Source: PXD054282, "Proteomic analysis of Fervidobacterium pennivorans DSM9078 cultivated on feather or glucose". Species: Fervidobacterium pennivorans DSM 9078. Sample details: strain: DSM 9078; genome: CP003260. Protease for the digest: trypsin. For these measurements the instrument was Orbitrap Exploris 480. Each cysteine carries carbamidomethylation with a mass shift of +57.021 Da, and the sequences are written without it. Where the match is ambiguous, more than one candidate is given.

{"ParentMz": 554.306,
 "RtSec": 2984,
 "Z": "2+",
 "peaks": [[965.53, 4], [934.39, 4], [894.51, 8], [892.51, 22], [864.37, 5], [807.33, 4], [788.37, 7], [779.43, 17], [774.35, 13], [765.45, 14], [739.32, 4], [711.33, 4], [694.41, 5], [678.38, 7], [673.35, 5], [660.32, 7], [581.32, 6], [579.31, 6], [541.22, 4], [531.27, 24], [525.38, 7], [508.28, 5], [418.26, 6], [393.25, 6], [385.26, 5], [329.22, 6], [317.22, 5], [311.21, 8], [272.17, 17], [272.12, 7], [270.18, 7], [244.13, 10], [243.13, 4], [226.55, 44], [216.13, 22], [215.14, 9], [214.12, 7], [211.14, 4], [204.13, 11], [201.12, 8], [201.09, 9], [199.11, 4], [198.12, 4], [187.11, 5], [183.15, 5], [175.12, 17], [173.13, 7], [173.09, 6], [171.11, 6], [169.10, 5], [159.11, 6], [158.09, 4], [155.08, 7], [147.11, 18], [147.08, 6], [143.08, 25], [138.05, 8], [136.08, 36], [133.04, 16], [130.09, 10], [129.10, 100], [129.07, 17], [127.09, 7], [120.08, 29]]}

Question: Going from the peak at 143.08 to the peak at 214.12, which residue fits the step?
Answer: The gap comes to 71.04. The residue that fits is alanine (A), residue mass 71.04.

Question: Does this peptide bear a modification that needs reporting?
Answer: No.

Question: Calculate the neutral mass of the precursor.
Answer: Taking the proton mass 1.00728 off the m/z and then multiplying by 2 gives 1106.597 Da.

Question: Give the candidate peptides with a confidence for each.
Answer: AAAEALYTIGK
How sure: 0.99

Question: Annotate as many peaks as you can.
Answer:
129.10: y1-H2O
136.08: Y immonium
143.08: b2
147.11: y1
765.45: y7
204.13: y2
130.09: y1-NH3
894.51: y8
214.12: b3
272.12: int AAE
418.26: y4
581.32: y5
317.22: y3
694.41: y6
187.11: y2-NH3
965.53: y9

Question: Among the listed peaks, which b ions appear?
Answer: b2 and b3.

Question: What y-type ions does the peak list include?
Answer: y1, y2, y3, y4, y5, y6, y7, y8 and y9.

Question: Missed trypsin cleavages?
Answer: No missed sites.